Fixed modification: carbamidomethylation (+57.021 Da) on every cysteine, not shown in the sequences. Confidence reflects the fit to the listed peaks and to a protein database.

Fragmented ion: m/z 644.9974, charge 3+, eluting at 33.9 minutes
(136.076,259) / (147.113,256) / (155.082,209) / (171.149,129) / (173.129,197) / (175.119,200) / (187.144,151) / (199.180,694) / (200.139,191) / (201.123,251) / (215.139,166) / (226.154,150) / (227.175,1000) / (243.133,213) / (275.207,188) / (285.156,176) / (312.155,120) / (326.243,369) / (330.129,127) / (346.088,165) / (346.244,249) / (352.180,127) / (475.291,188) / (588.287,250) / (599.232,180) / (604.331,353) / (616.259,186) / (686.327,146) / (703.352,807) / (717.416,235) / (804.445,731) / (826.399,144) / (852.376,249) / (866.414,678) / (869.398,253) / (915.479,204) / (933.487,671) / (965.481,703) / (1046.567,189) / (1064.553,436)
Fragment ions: 147.113 is y1+; 275.207 is y2+; 346.244 is y3+; 475.291 is y4+; 604.331 is y5+; 717.416 is y6+; 804.445 is y7+; 933.487 is y8+; 1046.567 is y9+; 616.259 is b5+; 915.479 is y8-H2O+; 599.232 is b5-NH3+; 869.398 is b8-H2O+; 330.129 is int(VDD); 346.088 is int(DDD)
Ranking:
#1 [Carbamyl]-KVDDDLGTIESLEEAKK	secure, 99%
Modified residues: carbamylation on the N-terminus; Chemical formula: C81H137N21O33; Monoisotopic mass: 1931.9688 Da; Error: +0.8 ppm; Backbone bonds with an ion: 10 of 16; Taxon: Homo sapiens

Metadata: The specimen is from Homo sapiens. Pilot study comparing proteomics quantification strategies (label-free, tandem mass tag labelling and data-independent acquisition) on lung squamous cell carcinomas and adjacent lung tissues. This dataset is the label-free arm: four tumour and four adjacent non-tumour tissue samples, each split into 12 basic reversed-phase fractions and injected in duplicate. Recorded for this sample: material: lung tissue; clinical group: adjacent non-tumor lung; method: label-free LC-MS/MS, Q Exactive, basic reversed-phase fractionation; fraction: bRPLC fraction 12. The protease used was trypsin. The peptide ions were fragmented by HCD.